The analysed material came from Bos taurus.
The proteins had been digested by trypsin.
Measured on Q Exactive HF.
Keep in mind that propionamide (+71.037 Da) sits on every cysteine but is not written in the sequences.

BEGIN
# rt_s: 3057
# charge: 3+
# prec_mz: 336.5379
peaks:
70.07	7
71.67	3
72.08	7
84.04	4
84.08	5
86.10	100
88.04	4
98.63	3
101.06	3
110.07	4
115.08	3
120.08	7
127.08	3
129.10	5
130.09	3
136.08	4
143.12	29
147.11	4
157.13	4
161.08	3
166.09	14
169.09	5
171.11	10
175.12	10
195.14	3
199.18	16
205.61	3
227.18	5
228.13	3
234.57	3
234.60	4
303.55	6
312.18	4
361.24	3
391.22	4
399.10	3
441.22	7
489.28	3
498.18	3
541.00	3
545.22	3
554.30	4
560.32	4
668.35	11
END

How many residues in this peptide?
8 amino acid residues.

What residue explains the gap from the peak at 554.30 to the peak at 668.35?
The gap equals 114.05 and corresponds to asparagine (N), which has a residue mass of 114.04.

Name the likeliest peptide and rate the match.
ILLNIEHR
How sure: 0.99
Other contenders: nothing close

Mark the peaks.
175.12 -> y1 | 312.18 -> y2 | 441.22 -> y3 | 554.30 -> y4 | 668.35 -> y5 | 391.22 -> y6(2+) | 227.18 -> b2 | 199.18 -> a2 | 228.13 -> int LN | 84.04 -> immonium E-H2O | 86.10 -> immonium L/I | 110.07 -> immonium H

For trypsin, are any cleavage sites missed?
Missed sites: 0.

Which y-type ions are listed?
y1, y2, y3, y4, y5 and y6.

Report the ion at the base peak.
m/z 86.10 corresponds to immonium L/I, i.e. the immonium ion of leucine or isoleucine.

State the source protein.
Serine/threonine-protein kinase mTOR (MTOR, A0A3Q1MEZ6), residues 2270 to 2277.